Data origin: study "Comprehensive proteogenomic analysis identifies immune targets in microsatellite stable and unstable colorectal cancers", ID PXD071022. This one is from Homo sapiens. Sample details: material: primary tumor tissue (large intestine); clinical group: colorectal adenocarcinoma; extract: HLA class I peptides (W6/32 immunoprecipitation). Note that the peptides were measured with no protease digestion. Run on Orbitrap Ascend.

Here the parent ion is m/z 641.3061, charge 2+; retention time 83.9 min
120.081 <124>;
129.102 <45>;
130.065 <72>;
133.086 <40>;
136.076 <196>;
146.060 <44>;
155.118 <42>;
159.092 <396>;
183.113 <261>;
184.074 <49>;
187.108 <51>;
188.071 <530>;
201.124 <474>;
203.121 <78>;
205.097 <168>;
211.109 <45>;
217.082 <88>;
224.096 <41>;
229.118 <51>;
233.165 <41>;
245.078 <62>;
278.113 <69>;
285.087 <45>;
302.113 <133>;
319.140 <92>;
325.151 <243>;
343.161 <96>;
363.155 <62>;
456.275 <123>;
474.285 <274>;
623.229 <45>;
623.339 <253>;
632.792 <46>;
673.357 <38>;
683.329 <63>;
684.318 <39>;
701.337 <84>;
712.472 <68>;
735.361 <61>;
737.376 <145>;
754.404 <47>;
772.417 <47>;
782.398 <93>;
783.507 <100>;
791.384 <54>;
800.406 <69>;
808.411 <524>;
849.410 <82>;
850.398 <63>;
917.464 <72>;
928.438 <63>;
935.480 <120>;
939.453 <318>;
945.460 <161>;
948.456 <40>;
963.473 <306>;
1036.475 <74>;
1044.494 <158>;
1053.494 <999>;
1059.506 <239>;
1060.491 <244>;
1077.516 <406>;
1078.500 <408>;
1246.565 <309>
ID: EVNMARVYNW, 99%
Modifications: none
Precursor mass error: +0.4 ppm
Intensity explained: 61%
Cleavages seen: 8 of 9
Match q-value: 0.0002
Source protein: Prefoldin subunit 3 (VBP1, P61758)
Residues: 173-182
Protein's organism: Homo sapiens
Residues the ladder does not order: E1-V2
What each peak is: y8 at 1053.494, y6 at 808.411, a2 at 201.124, b9 at 1077.516, imm. W at 159.092, y7 at 939.453, b8 at 963.473, b9-NH3 at 1060.491, b3-H2O at 325.151, b9-H2O at 1059.506, imm. Y at 136.076, y1 at 205.097, b8-H2O at 945.460, y5 at 737.376, y2-NH3 at 302.113, a8 at 935.480, b3 at 343.161, b7-H2O at 782.398, y2 at 319.140, b6 at 701.337, y8-NH3 at 1036.475, internal-YN at 278.113, b7 at 800.406, b6-H2O at 683.329, y6-NH3 at 791.384, b2 at 229.118, a7 at 772.417, precursor-NH3^2 at 632.792, b2-H2O at 211.109, b6-NH3 at 684.318